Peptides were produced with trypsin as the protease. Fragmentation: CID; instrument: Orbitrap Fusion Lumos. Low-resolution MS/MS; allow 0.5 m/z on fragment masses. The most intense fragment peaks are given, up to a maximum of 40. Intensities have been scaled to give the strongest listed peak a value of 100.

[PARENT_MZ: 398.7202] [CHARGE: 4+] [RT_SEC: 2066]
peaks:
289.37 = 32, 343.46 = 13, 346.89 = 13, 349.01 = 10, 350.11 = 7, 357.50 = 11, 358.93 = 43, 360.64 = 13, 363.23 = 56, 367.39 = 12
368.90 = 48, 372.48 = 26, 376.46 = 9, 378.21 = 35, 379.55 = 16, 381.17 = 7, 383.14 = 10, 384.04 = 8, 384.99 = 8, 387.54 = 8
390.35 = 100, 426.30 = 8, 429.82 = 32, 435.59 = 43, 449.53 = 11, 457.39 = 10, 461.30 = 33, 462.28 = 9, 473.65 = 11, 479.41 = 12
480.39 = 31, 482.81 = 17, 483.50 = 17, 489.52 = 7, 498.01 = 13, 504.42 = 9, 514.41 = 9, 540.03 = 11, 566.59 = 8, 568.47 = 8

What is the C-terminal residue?
It is arginine (R).

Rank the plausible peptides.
{"[TMT6plex]-LNGNLRPHGDNR": 0.95}

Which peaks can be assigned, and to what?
{"y(2)": 289.37, "b(1)": 343.46, "b(8)^3+": 378.21, "y(7)^2+": 426.30, "b(10)^3+": 435.59, "b(6)^2+": 449.53, "b(2)": 457.39, "y(4)": 461.30, "y(4) iso1": 462.28, "y(8)^2+": 482.81, "b(7)^2+": 498.01, "b(3)": 514.41, "y(9)^2+": 540.03, "b(8)^2+": 566.59, "y(10)^2+": 568.47}

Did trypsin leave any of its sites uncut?
None present.

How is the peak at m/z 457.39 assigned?
The ion observed at m/z 457.39 is b(2). It represents the first 2 residues (LN), charge 1+.